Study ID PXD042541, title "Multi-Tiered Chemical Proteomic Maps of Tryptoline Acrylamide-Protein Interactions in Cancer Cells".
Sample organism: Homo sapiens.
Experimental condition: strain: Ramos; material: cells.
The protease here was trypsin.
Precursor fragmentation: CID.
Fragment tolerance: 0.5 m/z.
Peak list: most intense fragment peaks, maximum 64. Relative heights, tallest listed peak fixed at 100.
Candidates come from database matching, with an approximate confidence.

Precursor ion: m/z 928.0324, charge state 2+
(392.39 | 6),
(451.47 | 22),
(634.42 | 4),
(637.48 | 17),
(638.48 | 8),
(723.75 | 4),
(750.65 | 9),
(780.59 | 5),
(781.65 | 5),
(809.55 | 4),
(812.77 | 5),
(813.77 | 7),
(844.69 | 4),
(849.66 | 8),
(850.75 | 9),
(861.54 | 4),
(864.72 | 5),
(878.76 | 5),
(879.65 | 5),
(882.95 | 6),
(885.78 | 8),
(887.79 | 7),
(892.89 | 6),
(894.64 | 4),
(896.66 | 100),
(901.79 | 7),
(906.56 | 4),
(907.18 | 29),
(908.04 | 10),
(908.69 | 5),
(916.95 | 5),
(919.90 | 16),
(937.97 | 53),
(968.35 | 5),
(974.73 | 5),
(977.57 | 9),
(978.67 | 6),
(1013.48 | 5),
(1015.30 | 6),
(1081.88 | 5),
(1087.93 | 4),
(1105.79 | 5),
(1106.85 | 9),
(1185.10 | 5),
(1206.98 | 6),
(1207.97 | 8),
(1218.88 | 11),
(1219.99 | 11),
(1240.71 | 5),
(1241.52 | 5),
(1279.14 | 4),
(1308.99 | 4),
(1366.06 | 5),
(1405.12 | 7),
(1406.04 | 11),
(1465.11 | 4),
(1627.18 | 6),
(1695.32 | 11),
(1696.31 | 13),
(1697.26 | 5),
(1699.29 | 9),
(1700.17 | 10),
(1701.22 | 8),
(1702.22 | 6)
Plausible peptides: {"[+304.2071]-SVSAAEQQLWK[+304.2071]": 0.99}
Molecular formula: C71[13C]14H137N17[15N]4O24
Mass error: +0.3 ppm
From protein: Erythroid differentiation-related factor 1 (EDRF1, Q3B7T1)
Residues: 867-877
Precursor neutral mass: 1854.050 Da
Interpreted peaks: 392.39 b(1), 451.47 y(1), 637.48 y(2), 638.48 y(2) 13C, 750.65 y(3), 849.66 b(6), 878.76 y(4), 977.57 b(7), 978.67 b(7) 13C, 1105.79 b(8), 1206.98 y(7), 1218.88 b(9)